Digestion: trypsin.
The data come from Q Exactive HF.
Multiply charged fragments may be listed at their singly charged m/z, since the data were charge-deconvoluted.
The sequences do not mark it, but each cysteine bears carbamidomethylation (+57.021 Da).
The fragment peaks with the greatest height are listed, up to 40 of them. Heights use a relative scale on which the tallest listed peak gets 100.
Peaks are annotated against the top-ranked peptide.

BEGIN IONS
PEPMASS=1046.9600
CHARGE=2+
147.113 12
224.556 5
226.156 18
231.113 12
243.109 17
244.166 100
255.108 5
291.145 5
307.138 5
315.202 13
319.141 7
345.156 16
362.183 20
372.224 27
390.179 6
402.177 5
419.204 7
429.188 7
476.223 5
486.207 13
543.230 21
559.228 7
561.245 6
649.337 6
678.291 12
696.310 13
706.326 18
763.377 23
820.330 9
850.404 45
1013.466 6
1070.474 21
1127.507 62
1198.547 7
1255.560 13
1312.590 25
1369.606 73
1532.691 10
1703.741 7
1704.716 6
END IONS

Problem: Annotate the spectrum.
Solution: 147.113 is y1, 226.156 is y2-H2O, 243.109 is b4, 244.166 is y2, 315.202 is y3, 319.141 is internal GGGF, 362.183 is a5, 372.224 is y4, 390.179 is b5, 429.188 is b6-H2O, 486.207 is b7-H2O, 543.230 is b8-H2O, 561.245 is b8, 649.337 is y7, 763.377 is y9, 820.330 is b11-H2O, 850.404 is y10, 1013.466 is y11, 1070.474 is y12, 1127.507 is y13, 1198.547 is y14, 1255.560 is y15, 1312.590 is y16, 1369.606 is y17, 1532.691 is y18, 1703.741 is y21

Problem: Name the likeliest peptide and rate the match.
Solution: AGGGFGGGYGGGAGGYSGGGGYGAPK 99%

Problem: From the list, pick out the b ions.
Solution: b4, b5 and b8.

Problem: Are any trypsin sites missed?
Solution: None present.

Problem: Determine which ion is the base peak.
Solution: The annotation at m/z 244.166 is y2, which stands for the last 2 residues (PK), charge 1+.

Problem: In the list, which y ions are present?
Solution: y1, y2, y3, y4, y7, y9, y10, y11, y12, y13, y14, y15, y16, y17, y18 and y21.